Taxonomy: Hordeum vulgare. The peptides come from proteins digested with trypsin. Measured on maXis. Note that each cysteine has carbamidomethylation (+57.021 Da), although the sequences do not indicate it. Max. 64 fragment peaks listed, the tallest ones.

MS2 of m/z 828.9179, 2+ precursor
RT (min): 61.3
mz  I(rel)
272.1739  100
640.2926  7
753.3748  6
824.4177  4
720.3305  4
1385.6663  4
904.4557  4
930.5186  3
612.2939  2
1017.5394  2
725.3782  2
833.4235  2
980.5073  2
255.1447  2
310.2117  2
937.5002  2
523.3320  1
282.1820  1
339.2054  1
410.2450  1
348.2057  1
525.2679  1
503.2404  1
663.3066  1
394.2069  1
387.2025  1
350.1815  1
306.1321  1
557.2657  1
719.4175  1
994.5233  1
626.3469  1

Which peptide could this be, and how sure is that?
(pyro)-QFFPHLALGFEDPR (confidence 99%)

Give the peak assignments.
[(255.1447, "y2-NH3"), (272.1739, "y2"), (348.2057, "int PHL"), (387.2025, "y3"), (503.2404, "b4"), (612.2939, "a5"), (640.2926, "b5"), (663.3066, "y5"), (720.3305, "y6"), (725.3782, "a6"), (753.3748, "b6"), (824.4177, "b7"), (833.4235, "y7"), (904.4557, "y8"), (937.5002, "b8"), (994.5233, "b9"), (1017.5394, "y9"), (1385.6663, "b12")]

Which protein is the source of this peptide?
spermidine synthase (LOC123411768, A0A8I6YNG2), residues 151 to 164.

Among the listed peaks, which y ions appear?
y2, y3, y5, y6, y7, y8 and y9.

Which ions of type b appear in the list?
b4, b5, b6, b7, b8, b9 and b12.

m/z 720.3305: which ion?
m/z: 720.3305 | Ion: y6 | Description: the last 6 residues (GFEDPR), charge 1+